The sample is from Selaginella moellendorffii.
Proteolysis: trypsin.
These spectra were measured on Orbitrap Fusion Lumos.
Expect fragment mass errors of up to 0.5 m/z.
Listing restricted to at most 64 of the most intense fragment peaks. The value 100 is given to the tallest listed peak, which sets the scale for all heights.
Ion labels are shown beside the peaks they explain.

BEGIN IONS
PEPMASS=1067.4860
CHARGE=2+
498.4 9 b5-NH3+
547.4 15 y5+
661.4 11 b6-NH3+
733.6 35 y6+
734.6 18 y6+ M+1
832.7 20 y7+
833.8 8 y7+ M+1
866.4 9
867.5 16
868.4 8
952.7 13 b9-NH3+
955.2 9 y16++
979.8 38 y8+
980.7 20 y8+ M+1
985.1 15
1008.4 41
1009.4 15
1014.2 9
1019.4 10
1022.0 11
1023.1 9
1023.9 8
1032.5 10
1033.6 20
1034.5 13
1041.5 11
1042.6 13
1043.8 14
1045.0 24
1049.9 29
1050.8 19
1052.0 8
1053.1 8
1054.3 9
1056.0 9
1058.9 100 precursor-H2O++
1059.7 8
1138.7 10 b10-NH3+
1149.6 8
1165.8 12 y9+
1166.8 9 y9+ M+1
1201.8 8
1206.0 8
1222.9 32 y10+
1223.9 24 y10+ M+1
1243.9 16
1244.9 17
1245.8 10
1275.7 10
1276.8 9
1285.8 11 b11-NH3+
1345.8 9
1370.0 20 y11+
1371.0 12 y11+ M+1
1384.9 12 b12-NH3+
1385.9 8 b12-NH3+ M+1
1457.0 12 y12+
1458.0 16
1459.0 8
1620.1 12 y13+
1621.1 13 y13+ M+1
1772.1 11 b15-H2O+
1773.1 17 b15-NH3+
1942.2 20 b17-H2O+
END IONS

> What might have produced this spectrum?
* QPSSDYSFGWFVWSDGIR	99%

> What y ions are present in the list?
y5, y6, y7, y8, y9, y10, y11, y12, y13 and y16.

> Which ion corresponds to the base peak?
m/z 1058.9 is assigned as precursor-H2O++, that is, the whole peptide after loss of water.

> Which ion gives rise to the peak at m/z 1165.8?
At m/z 1165.8 the ion is y9+, which denotes the last 9 residues (WFVWSDGIR), charge 1+.

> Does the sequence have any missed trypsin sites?
None were missed.